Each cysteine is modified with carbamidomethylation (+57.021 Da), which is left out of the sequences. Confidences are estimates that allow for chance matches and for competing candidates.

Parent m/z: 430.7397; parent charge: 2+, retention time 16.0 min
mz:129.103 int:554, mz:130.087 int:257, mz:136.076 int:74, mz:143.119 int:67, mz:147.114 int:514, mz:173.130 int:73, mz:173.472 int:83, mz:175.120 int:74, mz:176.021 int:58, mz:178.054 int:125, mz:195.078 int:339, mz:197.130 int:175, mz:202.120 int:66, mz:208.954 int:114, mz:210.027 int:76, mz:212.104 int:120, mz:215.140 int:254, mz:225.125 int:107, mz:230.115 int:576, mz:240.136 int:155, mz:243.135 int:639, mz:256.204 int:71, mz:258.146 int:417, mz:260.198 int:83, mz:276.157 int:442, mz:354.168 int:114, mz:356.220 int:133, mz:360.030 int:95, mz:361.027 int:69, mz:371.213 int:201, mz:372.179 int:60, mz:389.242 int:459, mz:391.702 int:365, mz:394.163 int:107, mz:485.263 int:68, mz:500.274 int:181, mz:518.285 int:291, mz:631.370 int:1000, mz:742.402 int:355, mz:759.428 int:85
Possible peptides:
1. TQLEIEK: 0.99
Molecular formula: C37H65N9O14 | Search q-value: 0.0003 | Neutral mass: 859.465 Da | Stretches of unproven order: none
Assignments: 147.114 y1 | 276.157 y2 | 389.242 y3 | 518.285 y4 | 631.370 y5 | 759.428 y6 | 230.115 b2 | 129.103 y1-H2O | 130.087 y1-NH3 | 258.146 y2-H2O | 500.274 y4-H2O | 742.402 y6-NH3 | 371.213 y6-H2O 2+ | 212.104 b2-H2O | 202.120 a2 | 215.140 int LE-CO | 225.125 int LE-H2O | 243.135 int LE | 354.168 int EIE-H2O | 356.220 int LEI | 372.179 int EIE | 485.263 int LEIE

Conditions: organism=Candidatus Kuenenia stuttgartensis. Cell extract of the anammox bacterium Kuenenia stuttgartiensis strain CSTR1 was separated by size exclusion chromatography into 0.5 mL fractions. Each fraction and the crude extract were analysed by shotgun proteomics to map protein elution profiles. The peptides come from proteins digested with trypsin. Setup: Orbitrap Fusion, HCD.